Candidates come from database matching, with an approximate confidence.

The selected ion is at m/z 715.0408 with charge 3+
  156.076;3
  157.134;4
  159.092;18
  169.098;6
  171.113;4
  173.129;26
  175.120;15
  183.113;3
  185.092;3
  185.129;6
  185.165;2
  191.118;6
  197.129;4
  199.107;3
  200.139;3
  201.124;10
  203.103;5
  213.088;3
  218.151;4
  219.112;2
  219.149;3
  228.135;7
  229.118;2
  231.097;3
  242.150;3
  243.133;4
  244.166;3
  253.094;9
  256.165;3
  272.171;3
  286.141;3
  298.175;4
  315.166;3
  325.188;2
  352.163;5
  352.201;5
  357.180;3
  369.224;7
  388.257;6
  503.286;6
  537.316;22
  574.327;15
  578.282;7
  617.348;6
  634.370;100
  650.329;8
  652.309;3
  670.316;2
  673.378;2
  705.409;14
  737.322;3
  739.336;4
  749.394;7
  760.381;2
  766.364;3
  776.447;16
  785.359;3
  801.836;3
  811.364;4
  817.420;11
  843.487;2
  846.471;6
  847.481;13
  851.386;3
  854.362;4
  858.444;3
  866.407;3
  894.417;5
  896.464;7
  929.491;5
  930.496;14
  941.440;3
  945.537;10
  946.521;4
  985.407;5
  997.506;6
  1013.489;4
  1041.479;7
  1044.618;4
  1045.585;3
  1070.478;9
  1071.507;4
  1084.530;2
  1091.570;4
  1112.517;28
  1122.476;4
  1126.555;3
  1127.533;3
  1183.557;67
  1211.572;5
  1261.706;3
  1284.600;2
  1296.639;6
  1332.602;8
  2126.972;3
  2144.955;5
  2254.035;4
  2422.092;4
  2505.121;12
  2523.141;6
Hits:
  LEWAHQEFAAIAAAPPAPPR [0.99]
Mods: none
Molecular formula: C100H147N27O26
Calculated mass: 2142.1011 Da
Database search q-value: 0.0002
Protein match: Ribonuclease D (rnd, A0ABY3YY43)
Location: 209-228
Precursor neutral mass: 2142.101 Da
Identified fragments: y6 (634.370), b10 (1183.557), b9 (1112.517), y5 (537.316), imm. W (159.092), y8 (776.447), y1 (175.120), y7 (705.409), y9 (847.481), b8 (1041.479), y3 (369.224), b11 (1296.639), int FA-28 (191.118), y6-17 (617.348), int AP (169.098), int AI (185.129), b7 (894.417), y3-17 (352.201), b2 (243.133), int AI-28 (157.134), a8 (1013.489), y2 (272.171), int AAI (256.165), int FA (219.112), a9 (1084.530)

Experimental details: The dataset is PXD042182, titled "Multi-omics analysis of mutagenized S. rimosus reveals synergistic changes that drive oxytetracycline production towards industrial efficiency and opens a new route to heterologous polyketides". The specimen is from Streptomyces rimosus subsp. rimosus. Conditions of this sample: material: cells. The protein sample was treated with trypsin for digestion. Source instrument: Q Exactive HF. Multiply charged fragments may be listed at their singly charged m/z, since the data were charge-deconvoluted.